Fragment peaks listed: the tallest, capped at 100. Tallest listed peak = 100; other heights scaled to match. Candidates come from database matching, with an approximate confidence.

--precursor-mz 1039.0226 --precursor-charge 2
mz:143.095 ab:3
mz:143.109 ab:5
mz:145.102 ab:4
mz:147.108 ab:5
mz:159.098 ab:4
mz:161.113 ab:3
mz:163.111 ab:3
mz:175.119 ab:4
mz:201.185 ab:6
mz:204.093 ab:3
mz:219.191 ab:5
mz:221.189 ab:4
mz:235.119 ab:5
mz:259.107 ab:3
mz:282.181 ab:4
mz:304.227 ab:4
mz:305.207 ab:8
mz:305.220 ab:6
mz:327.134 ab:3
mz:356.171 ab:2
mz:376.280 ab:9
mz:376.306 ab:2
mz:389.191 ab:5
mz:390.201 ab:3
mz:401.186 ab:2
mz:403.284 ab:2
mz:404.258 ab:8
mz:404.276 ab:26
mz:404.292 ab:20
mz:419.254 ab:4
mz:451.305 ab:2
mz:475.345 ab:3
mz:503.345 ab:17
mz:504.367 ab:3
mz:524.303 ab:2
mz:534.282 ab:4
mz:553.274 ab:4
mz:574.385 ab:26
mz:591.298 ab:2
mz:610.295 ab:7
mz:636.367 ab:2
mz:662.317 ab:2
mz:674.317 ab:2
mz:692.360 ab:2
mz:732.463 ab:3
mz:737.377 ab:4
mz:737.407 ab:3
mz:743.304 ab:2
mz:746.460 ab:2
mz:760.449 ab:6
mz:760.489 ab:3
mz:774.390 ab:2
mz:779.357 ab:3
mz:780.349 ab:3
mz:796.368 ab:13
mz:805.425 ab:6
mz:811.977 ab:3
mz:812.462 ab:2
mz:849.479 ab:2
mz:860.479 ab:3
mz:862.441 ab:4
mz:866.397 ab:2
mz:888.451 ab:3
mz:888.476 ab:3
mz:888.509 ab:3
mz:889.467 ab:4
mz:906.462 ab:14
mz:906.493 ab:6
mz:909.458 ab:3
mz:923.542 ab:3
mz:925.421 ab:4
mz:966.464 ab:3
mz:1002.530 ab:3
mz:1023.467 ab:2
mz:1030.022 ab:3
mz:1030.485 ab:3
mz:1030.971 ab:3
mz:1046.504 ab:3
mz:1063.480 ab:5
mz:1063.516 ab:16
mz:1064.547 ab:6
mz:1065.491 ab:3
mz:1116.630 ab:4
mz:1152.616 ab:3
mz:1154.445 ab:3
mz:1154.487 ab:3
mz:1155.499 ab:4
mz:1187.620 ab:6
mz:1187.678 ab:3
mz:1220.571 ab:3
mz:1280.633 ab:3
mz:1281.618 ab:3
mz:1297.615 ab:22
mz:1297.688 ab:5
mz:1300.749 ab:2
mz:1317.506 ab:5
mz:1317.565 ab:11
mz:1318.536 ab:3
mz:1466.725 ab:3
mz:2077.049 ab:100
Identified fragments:
175.119 → y1
376.280 → a1
404.276 → b1
503.345 → b2
553.274 → y4
574.385 → b3
610.295 → y5
743.304 → y11-H2O++
779.357 → y6-NH3
796.368 → y6
923.542 → b5
925.421 → y7
1030.022 → p-H2O++
1030.485 → p-NH3++
1152.616 → b7
1154.487 → y9
1281.618 → b8
1317.565 → y10
Top candidate: (+304.21)-VVAWYDNEWGYSQR (confident)
Mods: an iTRAQ 8-plex tag on the N-terminus; Monoisotopic mass: 2076.0008 Da; Precursor error: +14.4 ppm; Matched intensity: 24%; Bond coverage: 10 of 13; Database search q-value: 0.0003; Precursor neutral mass: 2076.031 Da; Residues whose order the peaks leave open: D6-N7, Y11-Q13

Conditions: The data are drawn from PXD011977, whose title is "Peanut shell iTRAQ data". Taxon: Arachis hypogaea. Recorded for this sample: run type: fraction series; material: shell; extract: high-pH reversed-phase peptide fraction; itraq channels: mixed treatment conditions. The protease here was trypsin. Run on TripleTOF 5600.